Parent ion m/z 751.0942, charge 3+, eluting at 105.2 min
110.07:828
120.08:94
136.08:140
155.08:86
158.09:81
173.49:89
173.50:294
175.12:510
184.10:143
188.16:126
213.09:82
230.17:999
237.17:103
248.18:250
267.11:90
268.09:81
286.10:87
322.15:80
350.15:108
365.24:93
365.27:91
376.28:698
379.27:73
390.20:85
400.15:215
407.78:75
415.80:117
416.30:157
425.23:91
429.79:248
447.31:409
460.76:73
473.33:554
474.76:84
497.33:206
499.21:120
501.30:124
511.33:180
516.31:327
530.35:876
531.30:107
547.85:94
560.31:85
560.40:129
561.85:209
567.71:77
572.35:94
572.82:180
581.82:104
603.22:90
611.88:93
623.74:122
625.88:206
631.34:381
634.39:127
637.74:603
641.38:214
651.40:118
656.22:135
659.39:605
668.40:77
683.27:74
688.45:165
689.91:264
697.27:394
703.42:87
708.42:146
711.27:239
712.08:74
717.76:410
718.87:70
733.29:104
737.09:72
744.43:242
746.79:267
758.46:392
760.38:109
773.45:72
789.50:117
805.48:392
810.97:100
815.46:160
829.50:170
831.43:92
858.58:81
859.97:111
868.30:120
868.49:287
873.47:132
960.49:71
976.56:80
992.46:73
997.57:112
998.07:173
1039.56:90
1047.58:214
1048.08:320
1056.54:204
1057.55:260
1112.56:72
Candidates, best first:
1. (+229.16)-GK(+229.16)LTYTQQLEDLK(+100.02)R: 0.90
Molecular formula: C94[13C]8H169N23[15N]2O31
Calculated mass: 2250.2625 Da
Precursor mass error: -0.8 ppm
Observed mass: 2250.261 Da
Residues whose order the peaks leave open: G1-L3, L12-K13
Annotation: 175.12 -> y1, 516.31 -> y3, 631.34 -> y4, 760.38 -> y5, 873.47 -> y6, 379.27 -> b3++, 858.58 -> b4, 429.79 -> b4++, 511.33 -> b5++, 561.85 -> b6++, 625.88 -> b7++, 689.91 -> b8++, 810.97 -> b10++, 868.49 -> b11++, 158.09 -> y1-NH3, 1112.56 -> y8-NH3, 859.97 -> b11-NH3++, 136.08 -> immonium Y, 230.17 -> intact tag

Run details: The material is from Sus scrofa domesticus. The sample: strain: Large White; material: myocardial tissue. Digest: trypsin. The fragmentation method was HCD, and the measurements were made on Orbitrap Fusion.